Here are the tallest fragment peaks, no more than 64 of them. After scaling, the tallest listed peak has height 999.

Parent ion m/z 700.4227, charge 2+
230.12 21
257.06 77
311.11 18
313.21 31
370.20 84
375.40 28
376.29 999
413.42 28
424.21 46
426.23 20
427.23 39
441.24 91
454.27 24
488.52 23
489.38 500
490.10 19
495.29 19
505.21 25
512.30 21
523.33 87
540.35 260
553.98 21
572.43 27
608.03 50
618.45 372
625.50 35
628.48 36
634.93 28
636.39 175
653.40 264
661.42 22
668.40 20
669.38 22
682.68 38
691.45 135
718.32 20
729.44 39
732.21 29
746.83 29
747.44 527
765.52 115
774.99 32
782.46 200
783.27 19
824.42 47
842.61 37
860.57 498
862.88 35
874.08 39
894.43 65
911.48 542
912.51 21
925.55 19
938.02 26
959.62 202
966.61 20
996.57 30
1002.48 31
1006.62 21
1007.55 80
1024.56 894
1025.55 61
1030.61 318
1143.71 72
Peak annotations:
376.29 y(1)
1024.56 b(10)
911.48 b(9)
747.44 y(4)
489.38 y(2)
860.57 y(5)
618.45 y(3)
1030.61 y(7)
653.40 b(7)
540.35 b(6)
959.62 y(6)
782.46 b(8)
636.39 b(7)-NH3
691.45 prec-H2O++
765.52 b(8)-NH3
441.24 b(5)
523.33 b(6)-NH3
370.20 b(4)
1007.55 b(10)-NH3
257.06 b(3)
1143.71 y(8)
894.43 b(9)-NH3
1025.55 b(10) iso1
608.03 y(9)++
424.21 b(5)-NH3
729.44 y(4)-H2O
842.61 y(5)-H2O
996.57 a(10)
572.43 y(8)++
512.30 a(6)
912.51 b(9) iso1
1006.62 b(10)-H2O
783.27 b(8) iso1
Possible peptides: {"NAAIAVLEELK[TMT6plex]": "almost certain, 99%"}
Modifications: a TMT 6/10/11-plex tag on K11
Elemental formula: C60[13C]4H111N14[15N]O19
Matched intensity: 89%
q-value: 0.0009
From protein: Double-stranded RNA-binding protein Staufen homolog 1 (STAU1, O95793)
Protein positions: 240-250
Neutral mass: 1398.831 Da
Order taken from the database: N1-A2

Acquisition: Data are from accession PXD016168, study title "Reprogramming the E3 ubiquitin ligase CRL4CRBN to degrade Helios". Species: Homo sapiens. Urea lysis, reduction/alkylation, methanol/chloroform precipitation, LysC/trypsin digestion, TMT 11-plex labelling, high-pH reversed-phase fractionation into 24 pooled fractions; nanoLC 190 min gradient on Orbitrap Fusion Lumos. The sample: run type: fraction series; strain: Jurkat; material: cells; health: T-cell acute lymphoblastic leukemia cell line; time: 4 hours; tmt channels: vehicle (DMSO) x3, ALV1 1 µM, ALV2 1 µM; fraction: 2. Cleaved with trypsin. Data were collected with CID fragmentation on Orbitrap Fusion Lumos. Fragment tolerance: 0.5 m/z.